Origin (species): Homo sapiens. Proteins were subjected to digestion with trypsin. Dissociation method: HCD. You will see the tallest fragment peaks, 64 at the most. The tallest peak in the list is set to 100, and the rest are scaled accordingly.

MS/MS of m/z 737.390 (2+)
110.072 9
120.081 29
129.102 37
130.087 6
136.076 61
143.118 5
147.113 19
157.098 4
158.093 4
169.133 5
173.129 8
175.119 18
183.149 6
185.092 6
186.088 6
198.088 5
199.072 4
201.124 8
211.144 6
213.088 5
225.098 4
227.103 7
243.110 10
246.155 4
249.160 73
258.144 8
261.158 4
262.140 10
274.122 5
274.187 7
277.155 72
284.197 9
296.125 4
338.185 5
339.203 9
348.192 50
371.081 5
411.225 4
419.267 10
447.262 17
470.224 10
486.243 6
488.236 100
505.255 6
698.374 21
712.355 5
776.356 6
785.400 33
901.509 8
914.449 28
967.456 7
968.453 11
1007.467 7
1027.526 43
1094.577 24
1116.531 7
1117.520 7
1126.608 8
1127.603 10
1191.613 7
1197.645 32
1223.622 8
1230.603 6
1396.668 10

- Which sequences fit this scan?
  YLAVLESPIPEDK - strong, 90%

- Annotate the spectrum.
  {"y1-H2O": 129.102, "y1-NH3": 130.087, "Y immonium": 136.076, "y1": 147.113, "SP-CO internal": 157.098, "PI-CO internal": 183.149, "SP internal": 185.092, "PI internal": 211.144, "PE internal": 227.103, "a2": 249.160, "y2": 262.140, "b2": 277.155, "LAV internal": 284.197, "b3": 348.192, "a4": 419.267, "b4": 447.262, "y4-H2O": 470.224, "y4": 488.236, "y6": 698.374, "y7": 785.400, "y8": 914.449, "y9": 1027.526, "y10": 1126.608, "y10 13C": 1127.603, "y11": 1197.645}

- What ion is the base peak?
  The peak at m/z 488.236 is assigned to y4, which represents the last 4 residues (PEDK), charge 1+.

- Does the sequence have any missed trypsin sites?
  There are none.

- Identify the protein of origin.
  EF-hand domain-containing protein 1 (EFHC1, Q5JVL4), residues 422 to 434.

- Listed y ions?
  y1, y2, y4, y6, y7, y8, y9, y10 and y11.